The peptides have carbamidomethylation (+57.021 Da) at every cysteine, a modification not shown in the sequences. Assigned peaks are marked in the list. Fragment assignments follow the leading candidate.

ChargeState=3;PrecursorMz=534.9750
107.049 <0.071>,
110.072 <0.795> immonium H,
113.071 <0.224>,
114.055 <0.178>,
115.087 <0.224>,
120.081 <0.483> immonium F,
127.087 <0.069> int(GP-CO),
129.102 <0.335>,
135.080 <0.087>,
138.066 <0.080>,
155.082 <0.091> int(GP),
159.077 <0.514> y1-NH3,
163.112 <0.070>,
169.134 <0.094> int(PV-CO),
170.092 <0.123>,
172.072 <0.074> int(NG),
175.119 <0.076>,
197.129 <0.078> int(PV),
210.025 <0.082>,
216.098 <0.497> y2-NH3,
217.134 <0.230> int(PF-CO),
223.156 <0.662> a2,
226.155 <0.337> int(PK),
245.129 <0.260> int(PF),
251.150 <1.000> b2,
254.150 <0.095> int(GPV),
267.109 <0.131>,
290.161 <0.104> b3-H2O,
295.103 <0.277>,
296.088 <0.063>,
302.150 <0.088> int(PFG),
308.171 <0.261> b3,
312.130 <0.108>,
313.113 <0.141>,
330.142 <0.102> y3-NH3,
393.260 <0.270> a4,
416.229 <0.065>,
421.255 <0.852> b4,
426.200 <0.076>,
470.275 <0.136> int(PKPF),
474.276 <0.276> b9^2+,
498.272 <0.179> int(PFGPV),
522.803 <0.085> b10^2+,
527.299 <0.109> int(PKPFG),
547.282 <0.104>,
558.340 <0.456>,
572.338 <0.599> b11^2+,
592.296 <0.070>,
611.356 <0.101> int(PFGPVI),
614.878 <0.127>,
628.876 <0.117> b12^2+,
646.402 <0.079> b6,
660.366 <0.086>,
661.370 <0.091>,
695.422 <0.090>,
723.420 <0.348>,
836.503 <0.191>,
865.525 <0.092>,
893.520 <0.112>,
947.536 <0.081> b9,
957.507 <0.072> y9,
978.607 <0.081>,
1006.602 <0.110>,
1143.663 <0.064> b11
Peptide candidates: {"HLGIPKPFGPVINGR[Deamidated]": "90%"}
Modifications: citrullination on R15
Calculated mass: 1601.9042 Da
Matched intensity: 67%
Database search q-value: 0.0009
Protein match: Protein-arginine deiminase type-4 (PADI4, Q9UM07)
Precursor neutral mass: 1601.903 Da

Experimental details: The proteins underwent trypsin digestion. Fragmentation was carried out by HCD, with Q Exactive as the instrument.